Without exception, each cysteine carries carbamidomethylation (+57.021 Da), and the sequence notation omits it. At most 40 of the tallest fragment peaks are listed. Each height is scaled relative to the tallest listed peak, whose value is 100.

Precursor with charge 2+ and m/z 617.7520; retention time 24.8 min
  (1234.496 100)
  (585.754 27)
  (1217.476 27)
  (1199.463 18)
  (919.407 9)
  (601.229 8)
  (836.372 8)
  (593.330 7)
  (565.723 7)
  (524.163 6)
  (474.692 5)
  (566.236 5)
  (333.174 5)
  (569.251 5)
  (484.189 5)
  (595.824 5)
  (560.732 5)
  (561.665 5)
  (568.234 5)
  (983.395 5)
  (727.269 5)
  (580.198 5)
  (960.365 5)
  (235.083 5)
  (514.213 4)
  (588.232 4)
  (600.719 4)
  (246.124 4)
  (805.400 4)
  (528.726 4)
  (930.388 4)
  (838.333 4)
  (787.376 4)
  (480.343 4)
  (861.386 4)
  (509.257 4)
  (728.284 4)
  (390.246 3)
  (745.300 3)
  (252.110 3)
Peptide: NHM[+15.9949]Y[+79.9663]LFEGK (90%)
Calculated monoisotopic mass: 1233.4890 Da | Mass error: +0.4 ppm | Intensity explained: 46% | Bond coverage: 4 of 8 | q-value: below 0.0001 | From protein: Chromodomain-helicase-DNA-binding protein 1-like (CHD1L, Q86WJ1) | Protein positions: 570-578 | Taxon: Homo sapiens
Marked peaks:
1234.496	precursor
585.754	precursor-CH4SO 2+
593.330	y5
333.174	y3
560.732	y8 2+
983.395	y7
235.083	b2-NH3
838.333	b6-CH4SO
252.110	b2

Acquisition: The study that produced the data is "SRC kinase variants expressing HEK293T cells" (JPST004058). The material is from Homo sapiens. Sample conditions: strain: HEK293T; material: cell lysate; extract: TiO2 phosphopeptide enrichment. For digestion, trypsin was used.